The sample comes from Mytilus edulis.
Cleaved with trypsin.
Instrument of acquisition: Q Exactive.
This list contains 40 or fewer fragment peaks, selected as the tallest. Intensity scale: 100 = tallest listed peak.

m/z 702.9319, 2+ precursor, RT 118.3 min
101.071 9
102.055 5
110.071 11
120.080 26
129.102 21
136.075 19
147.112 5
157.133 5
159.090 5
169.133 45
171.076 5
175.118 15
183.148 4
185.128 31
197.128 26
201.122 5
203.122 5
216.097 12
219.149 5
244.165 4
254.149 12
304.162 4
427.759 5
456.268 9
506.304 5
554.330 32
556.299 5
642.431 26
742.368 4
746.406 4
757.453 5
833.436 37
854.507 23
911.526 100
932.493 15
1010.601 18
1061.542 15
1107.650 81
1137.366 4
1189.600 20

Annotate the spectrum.
| m/z | ion |
|---|---|
| 175.118 | y1 +R |
| 642.431 | y5 |
| 757.453 | y6 +D |
| 854.507 | y7 +P |
| 427.759 | y7++ |
| 911.526 | y8 +G |
| 456.268 | y8++ |
| 1010.601 | y9 +V |
| 1107.650 | y10 +P |
| 554.330 | y10++ |
| 185.128 | b2 +LA |
| 157.133 | a2 |
| 169.133 | int. PV-CO |
| 197.128 | int. PV |
| 254.149 | int. PVG |
| 101.071 | immonium Q |

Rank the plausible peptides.
LAIPVGPDQLLLR
P(correct): 0.99
Lower-ranked matches: none

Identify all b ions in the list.
b2.

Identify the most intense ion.
Ion y8 is the peak at m/z 911.526: the last 8 residues (GPDQLLLR), charge 1+.